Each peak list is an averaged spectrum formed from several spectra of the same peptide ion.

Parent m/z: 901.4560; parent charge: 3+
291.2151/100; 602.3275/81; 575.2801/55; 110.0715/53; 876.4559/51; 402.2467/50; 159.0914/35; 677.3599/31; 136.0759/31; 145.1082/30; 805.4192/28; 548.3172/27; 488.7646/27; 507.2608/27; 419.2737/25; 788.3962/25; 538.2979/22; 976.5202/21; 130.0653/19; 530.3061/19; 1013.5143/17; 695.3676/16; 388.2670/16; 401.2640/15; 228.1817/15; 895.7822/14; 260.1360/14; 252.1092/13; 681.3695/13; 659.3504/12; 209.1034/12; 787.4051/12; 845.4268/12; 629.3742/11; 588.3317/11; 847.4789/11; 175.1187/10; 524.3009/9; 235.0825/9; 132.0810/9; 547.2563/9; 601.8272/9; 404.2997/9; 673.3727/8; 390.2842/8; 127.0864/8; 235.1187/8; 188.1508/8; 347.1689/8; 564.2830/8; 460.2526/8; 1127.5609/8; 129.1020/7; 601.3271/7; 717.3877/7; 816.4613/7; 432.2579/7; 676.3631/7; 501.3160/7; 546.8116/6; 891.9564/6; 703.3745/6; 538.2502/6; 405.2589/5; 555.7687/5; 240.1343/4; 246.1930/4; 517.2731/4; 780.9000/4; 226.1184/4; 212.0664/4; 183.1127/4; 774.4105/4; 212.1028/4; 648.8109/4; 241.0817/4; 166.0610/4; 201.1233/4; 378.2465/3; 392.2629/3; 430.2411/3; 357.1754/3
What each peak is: 291.2151 y1; 419.2737 y2; 548.3172 y3; 677.3599 y4; 805.4192 y5; 876.4559 y6; 1013.5143 y7; 507.2608 y7++; 1127.5609 y8; 564.2830 y8++; 260.1360 b1; 347.1689 b2; 460.2526 b3; 575.2801 b4; 847.4789 b5; 976.5202 b6; 488.7646 b6++; 538.2979 b7++; 602.3275 b8++; 695.3676 b9++; 845.4268 b11++; 401.2640 y2-H2O; 402.2467 y2-NH3; 530.3061 y3-H2O; 659.3504 y4-H2O; 787.4051 y5-H2O; 555.7687 y8-NH3++; 648.8109 y9-NH3++; 432.2579 a3; 895.7822 precursor-NH3+++; 183.1127 int(SL-H2O); 201.1233 int(SL); 209.1034 int(HA); 252.1092 int(NH); 357.1754 int(EVQ); 501.3160 int(LDK[+144.1021]); 517.2731 int(DK[+144.1021]E); 629.3742 int(K[+144.1021]EVQ); 110.0715 imm(H); 159.0914 imm(W); 145.1082 tag ion
Likeliest peptide: [+144.1021]-DSLDK[+144.1021]EVQWWNHAQEEQK[+144.1021] (0.99)
Modifications: an iTRAQ 4-plex tag on the N-terminus, an iTRAQ 4-plex tag on K5 and an iTRAQ 4-plex tag on K18
Calculated mass: 2701.3462 Da
Share of listed intensity explained: 73%
Bonds covered: 17 of 17

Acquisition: Organism(s): Plasmodium falciparum. Note that fragmentation was by HCD.